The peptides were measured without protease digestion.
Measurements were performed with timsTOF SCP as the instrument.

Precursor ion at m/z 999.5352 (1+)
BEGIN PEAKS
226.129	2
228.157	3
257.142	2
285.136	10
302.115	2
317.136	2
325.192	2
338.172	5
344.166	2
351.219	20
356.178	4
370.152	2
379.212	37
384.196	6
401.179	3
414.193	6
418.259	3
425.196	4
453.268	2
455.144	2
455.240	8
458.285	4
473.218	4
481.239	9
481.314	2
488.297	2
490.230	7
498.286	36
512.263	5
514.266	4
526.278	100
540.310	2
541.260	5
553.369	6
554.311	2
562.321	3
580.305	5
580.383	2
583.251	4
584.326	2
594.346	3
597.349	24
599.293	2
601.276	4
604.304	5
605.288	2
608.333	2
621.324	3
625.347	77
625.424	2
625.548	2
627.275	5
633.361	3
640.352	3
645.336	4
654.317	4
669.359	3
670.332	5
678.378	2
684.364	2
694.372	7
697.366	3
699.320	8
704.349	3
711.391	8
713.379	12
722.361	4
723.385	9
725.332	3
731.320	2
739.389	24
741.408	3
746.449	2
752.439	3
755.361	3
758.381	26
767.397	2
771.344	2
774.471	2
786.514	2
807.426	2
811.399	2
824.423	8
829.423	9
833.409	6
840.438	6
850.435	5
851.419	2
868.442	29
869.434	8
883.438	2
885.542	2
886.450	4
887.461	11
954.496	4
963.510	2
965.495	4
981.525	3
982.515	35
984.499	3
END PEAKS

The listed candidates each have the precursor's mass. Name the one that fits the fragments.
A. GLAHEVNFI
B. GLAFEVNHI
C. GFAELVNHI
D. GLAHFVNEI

Candidate D.

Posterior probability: 99%
Matched peaks:
m/z 621.32: y5+
m/z 758.38: y6+
m/z 829.42: y7+
m/z 379.21: b4+
m/z 526.28: b5+
m/z 625.35: b6+
m/z 739.39: b7+
m/z 868.44: b8+
m/z 604.30: y5-NH3+
m/z 722.36: b7-NH3+
m/z 351.22: a4+
m/z 498.29: a5+
m/z 597.35: a6+
m/z 711.39: a7+
m/z 840.44: a8+
m/z 981.53: prec-H2O+
m/z 257.14: HF-CO internal
m/z 285.14: HF internal
m/z 356.18: AHF internal
m/z 455.24: AHFV internal
m/z 490.23: FVNE internal
m/z 869.43: b8+ M+1